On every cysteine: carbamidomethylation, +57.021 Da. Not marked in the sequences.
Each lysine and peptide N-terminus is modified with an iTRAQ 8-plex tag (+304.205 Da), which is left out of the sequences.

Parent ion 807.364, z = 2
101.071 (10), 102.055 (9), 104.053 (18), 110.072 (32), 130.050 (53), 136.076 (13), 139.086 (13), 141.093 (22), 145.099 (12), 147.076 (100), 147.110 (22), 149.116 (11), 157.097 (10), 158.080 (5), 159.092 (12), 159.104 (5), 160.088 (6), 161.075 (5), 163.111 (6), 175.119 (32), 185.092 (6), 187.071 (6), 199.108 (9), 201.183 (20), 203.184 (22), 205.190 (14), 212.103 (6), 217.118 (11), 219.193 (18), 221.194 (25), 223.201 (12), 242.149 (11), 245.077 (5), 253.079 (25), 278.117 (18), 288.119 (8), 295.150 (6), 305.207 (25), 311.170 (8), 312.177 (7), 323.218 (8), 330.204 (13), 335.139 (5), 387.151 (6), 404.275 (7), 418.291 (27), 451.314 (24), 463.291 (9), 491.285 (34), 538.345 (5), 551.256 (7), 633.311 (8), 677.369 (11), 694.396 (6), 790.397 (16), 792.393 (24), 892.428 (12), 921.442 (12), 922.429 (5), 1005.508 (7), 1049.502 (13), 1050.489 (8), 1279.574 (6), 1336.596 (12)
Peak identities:
101.071  immonium Q
102.055  immonium E
104.053  immonium M
130.050  y1-NH3+
147.076  y1+
159.092  immonium W
278.117  y2+
288.119  int. TEG
335.139  y3+
463.291  a1+
491.285  b1+
677.369  b2+
792.393  b3+
921.442  b4+
1049.502  b5+
1279.574  b7+
1336.596  b8+
Candidate sequences:
1. WWDEQTEGMQ (firm, 99%)
Molecular formula: C64[13C]7H100N17[15N]O23S; Monoisotopic mass: 1612.7135 Da; Cleavages seen: 8 of 9; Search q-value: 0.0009; Source protein: Alpha-mannosidase (C7M84_021358, A0A3R7QZR3); Location: 131-140; Observed mass: 1612.713 Da; Cleavage: one end was not made by the enzyme; Order not fixed by the main ion series: T6-E7

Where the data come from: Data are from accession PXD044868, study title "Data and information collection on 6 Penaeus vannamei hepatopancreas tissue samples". The sample was prepared from Penaeus vannamei. Recorded for this sample: material: hepatopancreas; treatment: white spot syndrome virus infection; time: 12 h post infection. Protease used: trypsin. Analysis was carried out on Q Exactive HF.